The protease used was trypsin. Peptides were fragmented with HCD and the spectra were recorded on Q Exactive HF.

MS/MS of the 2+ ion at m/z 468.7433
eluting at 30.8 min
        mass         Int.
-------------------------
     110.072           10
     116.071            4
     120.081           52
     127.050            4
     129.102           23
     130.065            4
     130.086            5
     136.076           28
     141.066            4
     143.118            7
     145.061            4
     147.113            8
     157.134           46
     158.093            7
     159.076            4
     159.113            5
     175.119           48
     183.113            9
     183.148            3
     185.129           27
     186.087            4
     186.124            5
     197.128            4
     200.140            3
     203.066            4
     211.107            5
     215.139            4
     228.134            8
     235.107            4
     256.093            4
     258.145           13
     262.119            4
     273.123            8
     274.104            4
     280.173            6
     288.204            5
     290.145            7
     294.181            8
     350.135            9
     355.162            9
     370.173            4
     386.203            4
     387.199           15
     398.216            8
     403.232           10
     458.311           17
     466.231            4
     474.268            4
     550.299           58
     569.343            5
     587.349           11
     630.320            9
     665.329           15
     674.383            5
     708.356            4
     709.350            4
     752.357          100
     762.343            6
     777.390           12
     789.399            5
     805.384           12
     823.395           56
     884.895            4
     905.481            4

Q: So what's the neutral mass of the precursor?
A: The value is 935.472 Da, the product of (m/z − 1.00728) and 2.

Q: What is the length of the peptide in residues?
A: 8 residues.

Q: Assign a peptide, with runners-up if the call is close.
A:
1. LASDFLDR [99%]

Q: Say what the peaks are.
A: 175.119: y1+, 290.145: y2+, 403.232: y3+, 550.299: y4+, 665.329: y5+, 752.357: y6+, 823.395: y7+, 185.129: b2+, 158.093: y1-NH3+, 273.123: y2-NH3+, 386.203: y3-NH3+, 805.384: y7-H2O+, 157.134: a2+, 141.066: internal AS-H2O, 159.076: internal AS, 203.066: internal SD, 256.093: internal ASD-H2O, 274.104: internal ASD, 350.135: internal SDF, 120.081: imm F

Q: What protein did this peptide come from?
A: Glutamine--fructose-6-phosphate aminotransferase [isomerizing] (GFA1, P14742), residues 431 to 438.

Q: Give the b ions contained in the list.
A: b2.

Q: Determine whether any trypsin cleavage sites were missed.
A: None were missed.

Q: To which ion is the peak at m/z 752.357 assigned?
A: At m/z 752.357: y6+, corresponding to the last 6 residues (SDFLDR), charge 1+.